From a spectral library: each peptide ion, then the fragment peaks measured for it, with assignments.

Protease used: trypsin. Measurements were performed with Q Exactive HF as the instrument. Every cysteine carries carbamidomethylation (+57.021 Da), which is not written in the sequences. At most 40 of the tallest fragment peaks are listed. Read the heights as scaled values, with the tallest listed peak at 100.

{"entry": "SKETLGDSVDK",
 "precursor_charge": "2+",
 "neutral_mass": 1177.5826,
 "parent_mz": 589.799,
 "mz": [129.103, 130.087, 138.055, 147.113, 171.113, 198.124, 215.857, 216.135, 238.995, 241.653, 262.140, 280.853, 286.140, 327.167, 345.177, 351.552, 358.602, 359.013, 408.051, 429.288, 446.227, 448.241, 545.127, 559.306, 563.269, 577.271, 577.936, 580.792, 582.941, 583.272, 583.606, 583.939, 597.410, 620.290, 733.373, 781.413, 834.420, 945.452, 945.913, 963.464],
 "intensity": [84, 8, 5, 11, 4, 11, 4, 48, 4, 4, 12, 4, 9, 14, 20, 4, 4, 5, 4, 5, 6, 22, 5, 5, 6, 7, 6, 21, 6, 18, 10, 7, 6, 34, 28, 6, 46, 24, 5, 100],
 "label": ["y1-H2O", "y1-NH3", "", "y1", "int. LG", "b2-H2O", "", "b2", "", "", "y2", "", "int. LGD", "b3-H2O", "b3", "", "", "", "", "", "b4", "y4", "", "b5", "y5", "", "", "parent-H2O++", "", "", "", "", "", "y6", "y7", "", "y8", "y9-H2O", "", "y9"]}
Certainty: confident

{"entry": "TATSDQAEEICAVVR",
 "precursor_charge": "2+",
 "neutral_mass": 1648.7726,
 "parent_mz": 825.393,
 "mz": [129.102, 145.097, 147.112, 156.149, 173.092, 174.160, 175.119, 242.186, 274.139, 274.187, 343.160, 373.255, 444.290, 458.187, 604.322, 657.281, 717.406, 739.348, 744.390, 746.370, 768.737, 769.068, 769.405, 775.073, 792.412, 792.746, 793.081, 798.746, 816.391, 846.447, 975.490, 1046.527, 1066.027, 1101.540, 1157.558, 1174.586, 1289.607, 1376.645, 1476.681, 1477.686],
 "intensity": [82, 8, 4, 4, 16, 100, 9, 8, 6, 12, 6, 6, 8, 6, 24, 7, 19, 5, 16, 7, 9, 8, 5, 5, 6, 5, 7, 5, 6, 27, 48, 39, 7, 6, 7, 16, 19, 16, 5, 7],
 "label": ["", "a2", "", "", "b2", "", "y1", "", "b3", "y2", "b4-H2O", "y3", "y4", "b5-H2O", "y5", "b7-H2O", "y6", "y13++", "", "", "", "", "", "", "", "", "", "", "parent-H2O++", "y7", "y8", "y9", "", "", "y10-NH3", "y10", "y11", "y12", "", "y13"]}
Certainty: confident